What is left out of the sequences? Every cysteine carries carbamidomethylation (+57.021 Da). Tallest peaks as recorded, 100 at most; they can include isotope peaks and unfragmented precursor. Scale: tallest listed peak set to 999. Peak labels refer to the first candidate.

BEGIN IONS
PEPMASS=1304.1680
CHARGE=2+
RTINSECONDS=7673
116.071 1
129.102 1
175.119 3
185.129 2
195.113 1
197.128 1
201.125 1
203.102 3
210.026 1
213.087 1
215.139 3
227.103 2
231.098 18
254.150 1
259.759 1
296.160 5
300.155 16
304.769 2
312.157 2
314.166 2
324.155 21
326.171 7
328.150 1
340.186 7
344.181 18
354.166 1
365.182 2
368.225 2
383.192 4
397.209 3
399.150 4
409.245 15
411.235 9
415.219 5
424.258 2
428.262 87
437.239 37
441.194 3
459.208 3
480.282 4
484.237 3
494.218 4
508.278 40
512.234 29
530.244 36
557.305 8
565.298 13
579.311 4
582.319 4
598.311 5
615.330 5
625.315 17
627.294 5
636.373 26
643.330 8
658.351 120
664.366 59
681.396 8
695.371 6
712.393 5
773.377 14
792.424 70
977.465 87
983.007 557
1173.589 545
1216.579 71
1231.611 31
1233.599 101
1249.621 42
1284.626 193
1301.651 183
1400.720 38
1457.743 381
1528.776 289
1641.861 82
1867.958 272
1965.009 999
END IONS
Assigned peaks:
y1 +R: 175.119
y4 +PGV: 428.262
y5 +E: 557.305
y6 +T: 658.351
y7 +D: 773.377
y9 +GF: 977.465
y11 +PV: 1173.589
y12 +Q: 1301.651
y13 +V: 1400.720
y14 +G: 1457.743
y15 +A: 1528.776
y16 +L: 1641.861
y18 +PE: 1867.958
y19 +P: 1965.009
y19^2: 983.007
b2 +TE: 231.098
b3 +L: 344.181
b4 +A: 415.219
b5 +D: 530.244
b6 +L: 643.330
y4-NH3: 411.235
y12-NH3: 1284.626
b2-H2O: 213.087
b3-H2O: 326.171
b4-H2O: 397.209
b5-H2O: 512.234
b6-H2O: 625.315
a2: 203.102
int(LA): 185.129
int(PP): 195.113
int(PV): 197.128
int(PE): 227.103
int(PVG): 254.150
int(LAD): 300.155
int(PPE): 324.155
int(TEP): 328.150
int(PEL): 340.186
int(EPGV): 383.192
int(VQPV): 424.258
int(LPPE): 437.239
int(PPELA): 508.278
int(PPELAG): 565.298
Peptide: TELADLPPELAGVQPVGFDTEPGVR (0.99)
Chemical formula: C116H183N29O39; Mass error: -0.5 ppm; Share of listed intensity explained: 89%; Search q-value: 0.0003; Protein's organism: Chlamydomonas reinhardtii; Neutral mass: 2606.321 Da; Residues the ladder does not order: T1-E2, P8-E9, P15-V16, G17-F18, P22-V24

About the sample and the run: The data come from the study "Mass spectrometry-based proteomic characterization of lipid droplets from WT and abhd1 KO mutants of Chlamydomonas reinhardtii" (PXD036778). The sample originates from Chlamydomonas reinhardtii. Digestion of the proteins employed trypsin. The mass spectrometer was Q Exactive HF.